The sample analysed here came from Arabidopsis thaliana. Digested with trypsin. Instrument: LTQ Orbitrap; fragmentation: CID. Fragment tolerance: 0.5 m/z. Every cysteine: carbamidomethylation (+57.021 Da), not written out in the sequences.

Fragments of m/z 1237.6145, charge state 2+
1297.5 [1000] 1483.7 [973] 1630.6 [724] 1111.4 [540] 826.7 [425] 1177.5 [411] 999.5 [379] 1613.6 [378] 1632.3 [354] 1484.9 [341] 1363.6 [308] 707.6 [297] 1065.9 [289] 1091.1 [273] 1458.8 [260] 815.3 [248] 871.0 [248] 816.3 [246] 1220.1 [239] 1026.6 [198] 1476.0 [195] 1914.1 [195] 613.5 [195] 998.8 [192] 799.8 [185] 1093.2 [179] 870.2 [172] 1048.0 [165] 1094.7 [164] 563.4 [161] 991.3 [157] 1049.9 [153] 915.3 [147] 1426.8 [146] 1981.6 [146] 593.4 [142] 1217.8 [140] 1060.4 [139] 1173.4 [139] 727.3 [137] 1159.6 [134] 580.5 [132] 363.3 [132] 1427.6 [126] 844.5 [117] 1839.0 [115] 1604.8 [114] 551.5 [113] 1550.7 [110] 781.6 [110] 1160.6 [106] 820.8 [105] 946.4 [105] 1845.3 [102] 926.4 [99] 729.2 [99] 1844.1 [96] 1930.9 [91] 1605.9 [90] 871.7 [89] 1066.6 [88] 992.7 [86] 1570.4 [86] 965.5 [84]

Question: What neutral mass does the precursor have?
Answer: Take the m/z, subtract 1.00728, multiply what remains by 2, and you get 2473.214 Da.

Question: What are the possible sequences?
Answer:
* IMVSLSNVFGEGELQYGSSISEK, almost certain, 99%

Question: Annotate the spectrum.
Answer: 1297.5 = y12 | 1483.7 = y14 | 1630.6 = y15 | 1111.4 = y10 | 1177.5 = b11 | 1613.6 = y15-NH3 | 1484.9 = y14 isotope | 1363.6 = b13 | 1065.9 = y20 2+ | 1458.8 = b14-H2O | 613.5 = b6-H2O | 870.2 = y8 | 563.4 = y5 | 991.3 = b9 | 1426.8 = y13 | 727.3 = b7-H2O | 1159.6 = b11-H2O | 363.3 = y3 | 1427.6 = y13 isotope | 844.5 = b8 | 1604.8 = b15 | 1844.1 = y17 | 1930.9 = y18 | 1605.9 = b15 isotope

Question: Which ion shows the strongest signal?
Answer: The identity of the m/z 1297.5 peak is y12: the last 12 residues (GELQYGSSISEK), charge 1+.

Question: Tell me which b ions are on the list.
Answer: b8, b9, b11, b13 and b15.

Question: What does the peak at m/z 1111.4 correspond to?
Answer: mz=1111.4; ion=y10; description=the last 10 residues (LQYGSSISEK), charge 1+